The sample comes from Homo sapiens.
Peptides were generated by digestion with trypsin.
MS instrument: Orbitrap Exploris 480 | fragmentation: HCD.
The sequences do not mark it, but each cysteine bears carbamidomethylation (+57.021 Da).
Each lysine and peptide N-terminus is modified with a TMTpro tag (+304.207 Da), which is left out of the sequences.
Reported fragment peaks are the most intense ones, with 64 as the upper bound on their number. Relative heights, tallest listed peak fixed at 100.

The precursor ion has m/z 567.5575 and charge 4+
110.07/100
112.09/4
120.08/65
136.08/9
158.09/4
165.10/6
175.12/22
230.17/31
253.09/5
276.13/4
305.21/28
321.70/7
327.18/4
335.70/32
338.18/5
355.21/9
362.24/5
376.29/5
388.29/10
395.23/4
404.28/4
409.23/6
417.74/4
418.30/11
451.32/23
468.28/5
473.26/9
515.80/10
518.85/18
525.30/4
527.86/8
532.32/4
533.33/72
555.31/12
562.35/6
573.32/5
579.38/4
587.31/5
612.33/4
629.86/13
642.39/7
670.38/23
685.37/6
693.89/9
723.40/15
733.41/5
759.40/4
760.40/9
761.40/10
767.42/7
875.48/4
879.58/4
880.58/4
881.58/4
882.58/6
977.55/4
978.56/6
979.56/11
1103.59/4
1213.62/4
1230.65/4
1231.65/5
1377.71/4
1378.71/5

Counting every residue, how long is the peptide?
The peptide has 13 residues.

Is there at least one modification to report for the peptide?
Yes, it is modified: oxidation on M12.

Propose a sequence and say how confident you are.
* IDHFQLDNEKPM[+15.9949]R (99%)

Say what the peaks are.
immonium H 110.07; immonium R-NH3 112.09; immonium F 120.08; y1-NH3 158.09; y1 175.12; internal-DH 253.09; internal-FQ 276.13; cleaved tag 305.21; b3²⁺ 335.70; y3-CH4SO 355.21; b4²⁺ 409.23; y4-NH3²⁺ 417.74; b1 418.30; b5²⁺ 473.26; b2 533.33; internal-EK 562.35; b7²⁺ 587.31; a3 642.39; b3 670.38

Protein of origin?
Coiled-coil domain-containing protein 80 (CCDC80, Q76M96), residues 673 to 685.